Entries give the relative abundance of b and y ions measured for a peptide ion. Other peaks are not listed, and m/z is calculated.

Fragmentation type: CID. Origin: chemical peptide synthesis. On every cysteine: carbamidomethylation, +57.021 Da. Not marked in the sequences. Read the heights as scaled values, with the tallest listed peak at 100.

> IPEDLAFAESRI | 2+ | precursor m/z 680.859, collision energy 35
211.144 <1> b2
288.203 <1> y2
340.187 <2> b3
361.695 <1> y6++
375.235 <9> y3
397.214 <1> y7++
455.214 <9> b4
504.278 <10> y4
511.269 <1> y9++
568.298 <8> b5
575.315 <18> y5
615.312 <27> b11++
624.317 <100> y11++
639.335 <9> b6
722.383 <31> y6
786.403 <3> b7
793.420 <26> y7
857.440 <2> b8
906.504 <9> y8
986.483 <5> b9
1021.531 <11> y9
1073.515 <1> b10
1150.574 <10> y10
1229.616 <1> b11
1247.627 <5> y11

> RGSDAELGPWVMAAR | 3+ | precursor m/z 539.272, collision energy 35
159.100 <1> y3++
175.119 <6> y1
214.130 <1> b2
224.620 <1> y4++
244.117 <3> b5++
246.156 <11> y2
274.155 <2> y5++
301.162 <1> b3
308.638 <2> b6++
317.193 <17> y3
365.180 <18> b7++
367.194 <8> y6++
393.691 <51> b8++
415.721 <100> y7++
416.189 <43> b4
442.217 <10> b9++
444.231 <74> y8++
448.234 <41> y4
487.226 <9> b5
500.773 <23> y9++
547.302 <17> y5
565.295 <6> y10++
584.791 <41> b11++
616.269 <36> b6
650.311 <34> b12++
658.327 <11> y12++
685.830 <16> b13++
701.843 <10> y13++
729.353 <38> b7
730.354 <13> y14++
733.381 <27> y6
786.374 <58> b8
830.434 <44> y7
883.427 <1> b9
887.456 <21> y8
1000.540 <1> y9
1069.506 <3> b10
1168.575 <1> b11
1200.619 <1> y11

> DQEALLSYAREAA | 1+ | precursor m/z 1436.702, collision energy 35
444.173 <1> b4
446.236 <1> y4
517.273 <1> y5
557.257 <1> b5
670.341 <1> b6
680.336 <1> y6
757.373 <1> b7
767.368 <2> y7
880.452 <1> y8
920.436 <1> b8
991.473 <1> b9
993.536 <3> y9
1064.573 <25> y10
1147.574 <5> b10
1193.616 <2> y11
1276.617 <5> b11
1321.675 <100> y12
1347.654 <3> b12

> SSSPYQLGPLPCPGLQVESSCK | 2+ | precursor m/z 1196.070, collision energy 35
359.156 <1> b4
394.175 <1> y3
481.208 <4> y4
522.219 <1> b5
610.250 <6> y5
650.278 <2> b6
681.313 <2> y12++
709.319 <11> y6
737.855 <1> y13++
763.362 <8> b7
786.381 <2> y14++
814.892 <2> y15++
820.384 <8> b8
837.377 <9> y7
871.434 <4> y16++
917.436 <1> b9
935.464 <14> y17++
950.461 <3> y8
1007.483 <2> y9
1016.995 <2> y18++
1030.520 <23> b10
1065.522 <66> y19++
1104.535 <45> y10
1109.038 <32> y20++
1127.573 <2> b11
1152.554 <5> y21++
1264.566 <4> y11
1287.604 <22> b12
1361.619 <100> y12
1384.657 <1> b13
1441.678 <2> b14
1474.703 <2> y13
1554.762 <7> b15
1571.756 <36> y14
1628.777 <83> y15
1682.821 <4> b16
1741.861 <16> y16
1781.889 <6> b17
1869.920 <1> y17
1910.932 <5> b18
1997.964 <2> b19

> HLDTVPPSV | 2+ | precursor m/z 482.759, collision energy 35
205.118 <1> y2
234.116 <1> b4++
251.150 <1> b2
302.171 <2> y3
332.177 <2> b6++
366.177 <4> b3
380.703 <2> b7++
399.224 <79> y4
424.219 <20> b8++
467.225 <2> b4
498.292 <1> y5
566.293 <100> b5
599.340 <1> y6
663.346 <2> b6
714.367 <1> y7
760.399 <1> b7
827.451 <1> y8
847.431 <3> b8

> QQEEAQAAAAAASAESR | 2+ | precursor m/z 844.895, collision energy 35
257.124 <2> b2
262.151 <6> y2
386.167 <3> b3
391.194 <10> y3
417.209 <1> y9++
462.231 <20> y4
488.246 <1> y11++
515.210 <3> b4
549.263 <75> y5
552.276 <3> y12++
586.247 <11> b5
620.300 <80> y6
652.315 <3> y14++
691.337 <88> y7
714.305 <9> b6
762.374 <100> y8
780.866 <7> y16++
785.342 <17> b7
833.411 <65> y9
856.380 <8> b8
904.448 <80> y10
927.417 <25> b9
975.485 <69> y11
998.454 <29> b10
1069.491 <23> b11
1103.544 <41> y12
1140.528 <24> b12
1174.581 <29> y13
1227.560 <9> b13
1298.597 <2> b14
1303.624 <11> y14
1427.640 <6> b15
1432.666 <13> y15
1514.672 <3> b16
1560.725 <1> y16

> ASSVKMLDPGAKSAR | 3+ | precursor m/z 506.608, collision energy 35
159.076 <1> b2
167.098 <1> y3++
175.119 <1> y1
231.145 <1> y4++
246.108 <1> b3
246.156 <1> y2
266.664 <1> y5++
295.174 <1> y6++
333.188 <1> y3
343.701 <100> y7++
359.202 <1> b7++
401.214 <1> y8++
416.715 <1> b8++
457.756 <1> y9++
461.283 <1> y4
465.242 <1> b9++
473.272 <1> b5
493.752 <1> b10++
523.277 <1> y10++
529.271 <1> b11++
532.320 <1> y5
587.324 <1> y11++
589.342 <2> y6
604.312 <1> b6
636.834 <1> b13++
636.858 <1> y12++
672.353 <1> b14++
680.374 <1> y13++
686.394 <1> y7
717.396 <1> b7
723.890 <1> y14++
801.421 <1> y8
832.423 <26> b8
914.505 <1> y9
986.498 <1> b10
1045.546 <1> y10
1057.535 <1> b11

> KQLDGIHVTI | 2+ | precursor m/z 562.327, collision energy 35
233.150 <15> y2
257.161 <2> b2
271.650 <1> b5++
320.195 <1> y6++
328.192 <1> b6++
332.218 <3> y3
370.245 <3> b3
377.708 <1> y7++
396.722 <82> b7++
434.250 <1> y8++
446.256 <68> b8++
469.277 <16> y4
485.272 <16> b4
496.780 <100> b9++
498.280 <3> y9++
542.293 <1> b5
582.361 <1> y5
639.382 <13> y6
655.377 <31> b6
754.409 <7> y7
792.436 <25> b7
867.493 <10> y8
891.505 <30> b8
992.552 <3> b9
995.552 <13> y9

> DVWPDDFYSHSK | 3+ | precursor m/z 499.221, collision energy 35
147.113 <1> y1
186.106 <1> y3++
215.103 <12> b2
229.622 <1> y4++
234.145 <1> y2
311.153 <1> y5++
371.204 <1> y3
384.687 <1> y6++
401.182 <4> b3
442.201 <6> y7++
458.236 <1> y4
499.714 <1> y8++
548.241 <41> y9++
613.262 <1> b5
621.299 <1> y5
631.759 <1> b10++
641.280 <100> y10++
675.275 <1> b11++
690.815 <1> y11++
728.289 <1> b6
768.367 <1> y6
875.357 <1> b7
883.394 <1> y7
998.421 <1> y8